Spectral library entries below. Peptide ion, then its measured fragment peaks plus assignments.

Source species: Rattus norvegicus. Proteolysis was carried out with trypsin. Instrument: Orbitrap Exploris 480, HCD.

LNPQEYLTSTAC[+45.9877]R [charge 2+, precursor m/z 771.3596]
110.0715	6	?
115.0864	7	?
120.0808	6	?
129.1025	4	?
136.0755	6	immonium Y
147.1127	5	?
169.1338	4	?
173.1276	6	?
175.1191	11	y1
183.1125	8	?
186.0867	6	?
187.1440	12	int LT-CO
197.1282	14	int LT-H2O
198.1237	8	int PQ-CO
200.1388	6	a2
201.1239	6	?
211.1078	6	b2-NH3
214.1184	8	?
215.1388	17	int LT
226.1186	38	int PQ
228.1339	16	b2
231.0976	6	?
241.0813	5	?
259.0903	5	?
296.1965	14	?
355.1607	24	int PQE
400.1769	5	?
448.2307	6	?
496.2022	5	y4
499.2879	4	?
518.2250	9	int PQEY
583.2302	15	y5
600.2610	8	y10-H2O 2+
609.2738	4	y10 2+
611.2934	11	?
614.3046	4	?
631.3050	5	int PQEYL
640.2920	4	?
648.7858	6	y11-H2O 2+
649.2821	21	y11-NH3 2+
657.7942	100	y11 2+
684.2792	38	y6
718.4003	4	?
774.3586	9	?
797.3630	27	y7
831.3727	56	?
832.4880	4	?
930.4465	31	?
960.4265	40	y8
1009.5314	5	?
1045.4728	46	?
1089.4709	57	y9
1116.5093	27	?
1200.5210	4	?
1211.5927	4	?
1213.5411	5	?
1217.5314	16	y10
1230.5532	53	?
1241.5298	4	?
1314.5815	39	y11
1329.6213	22	?
1430.6956	5	?
1439.5892	7	?
1441.6447	4	?
Est. probability: 99%

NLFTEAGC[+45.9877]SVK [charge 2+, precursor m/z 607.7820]
120.0808	31	immonium F
127.0867	19	?
129.1021	8	y1-H2O
130.0864	5	y1-NH3
136.0761	5	?
141.1025	4	?
143.1180	6	?
147.1124	10	y1
155.0813	3	?
155.1177	11	?
159.0761	3	?
175.0899	25	?
183.1128	14	?
185.1649	5	?
189.0691	3	?
200.1393	100	a2
203.0850	25	?
221.1297	3	int FT-CO
228.1342	30	b2
233.1651	6	?
242.1500	4	?
244.1655	3	?
249.1246	3	int FT
258.1460	4	?
260.1064	68	?
275.1726	4	?
301.1878	5	?
316.1677	3	?
333.2138	5	y3
345.1946	21	?
357.1899	3	b3-H2O
358.1755	3	b3-NH3
373.1895	4	?
375.2018	14	b3
388.2574	5	?
421.7356	19	?
455.2171	7	?
482.2122	3	y4
501.3338	8	?
539.2313	8	y5
568.3015	6	?
590.7663	4	?
610.2673	20	y6
611.2798	4	?
616.3675	11	?
696.3660	4	?
721.3055	3	y7-H2O
738.3474	3	?
739.3098	19	y7
745.4200	3	?
822.3506	3	y8-H2O
824.4509	4	?
829.4902	6	?
830.4827	3	?
840.3580	51	y8
842.4628	90	?
969.4319	7	?
970.4172	3	?
972.4818	3	?
987.4274	72	y9
987.6846	4	?
1012.5718	17	?
1013.5610	8	?
1110.5074	7	?
Est. probability: 99%

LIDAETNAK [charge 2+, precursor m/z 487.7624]
110.0712	2	?
129.1023	3	y1-H2O
130.0870	2	y1-NH3
147.1129	2	y1
169.0609	2	?
186.0870	5	int NA
199.1803	80	a2
201.1235	6	y2-NH3
218.1496	3	y2
227.1030	3	?
227.1753	14	b2
228.1344	2	?
229.1185	3	int ID
287.1346	1	int TNA
301.1861	2	?
315.1656	3	y3-NH3
316.1129	3	int DAE
332.1929	5	y3
342.2015	4	b3
374.1703	2	?
399.1505	1	?
416.2146	2	y4-NH3
417.1601	2	int DAET
433.2402	9	y4
513.1938	2	?
531.2056	2	?
544.2713	1	y5-H2O
547.2743	1	?
562.2819	7	y5
584.2269	1	?
602.2401	5	?
615.3024	1	?
616.2928	1	y6-NH3
633.3202	17	y6
674.3329	1	?
675.3451	1	?
730.3342	5	y7-H2O
731.3287	4	?
745.3698	5	?
747.3691	1	?
748.3459	100	y7
775.4232	1	?
788.4189	2	?
861.4304	13	y8
Est. probability: 99%